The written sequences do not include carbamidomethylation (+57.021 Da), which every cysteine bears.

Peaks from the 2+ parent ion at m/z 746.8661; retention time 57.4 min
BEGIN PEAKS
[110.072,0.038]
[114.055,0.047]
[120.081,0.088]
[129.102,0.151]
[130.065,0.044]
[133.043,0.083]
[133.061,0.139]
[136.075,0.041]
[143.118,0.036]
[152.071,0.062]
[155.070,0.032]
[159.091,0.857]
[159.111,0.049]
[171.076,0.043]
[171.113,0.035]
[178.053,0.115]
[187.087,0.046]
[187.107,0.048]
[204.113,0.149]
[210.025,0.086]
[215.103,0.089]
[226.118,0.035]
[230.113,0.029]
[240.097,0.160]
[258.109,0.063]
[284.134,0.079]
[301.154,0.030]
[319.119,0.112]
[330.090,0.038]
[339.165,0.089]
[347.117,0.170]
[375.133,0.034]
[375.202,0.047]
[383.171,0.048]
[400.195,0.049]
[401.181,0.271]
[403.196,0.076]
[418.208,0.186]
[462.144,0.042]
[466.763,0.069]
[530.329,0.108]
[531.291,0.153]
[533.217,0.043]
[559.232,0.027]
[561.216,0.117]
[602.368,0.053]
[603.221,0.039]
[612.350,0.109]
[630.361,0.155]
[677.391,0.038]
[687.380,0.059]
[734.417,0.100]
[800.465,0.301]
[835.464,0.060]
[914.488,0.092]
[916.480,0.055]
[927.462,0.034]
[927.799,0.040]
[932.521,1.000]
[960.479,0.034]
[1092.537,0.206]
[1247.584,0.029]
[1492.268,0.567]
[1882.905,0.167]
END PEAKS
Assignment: VDWCPTGFKVGIN - very strong
Mods: only the fixed ones | Precursor mass error: -0.3 ppm | Share of listed intensity explained: 56% | Bond coverage: 9 of 12 | Order not fixed by the main ion series: V1-D2, K9-G11
Peak labels:
932.521 y9
159.091 imm. W
401.181 b3
1092.537 y10
347.117 internal-WC
630.361 internal-PTGFKV
531.291 internal-PTGFK
133.061 y1
561.216 b4
319.119 internal-WC-CO
530.329 y5
734.417 y7
215.103 b2
120.081 imm. F
133.043 imm. C(cam)
403.196 internal-PTGF
466.763 y9^2
835.464 y8
187.107 a2
383.171 b3-H2O
533.217 a4
462.144 internal-DWC
677.391 y6
143.118 internal-GI-CO
171.113 internal-GI
1247.584 b11

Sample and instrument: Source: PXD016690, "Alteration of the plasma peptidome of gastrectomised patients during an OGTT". Source organism: Homo sapiens. Recorded for this sample: material: blood plasma; extract: acetonitrile precipitation and HLB solid-phase extraction (peptides). No protease was used to prepare these peptides. The experiment used Q Exactive as its mass spectrometer.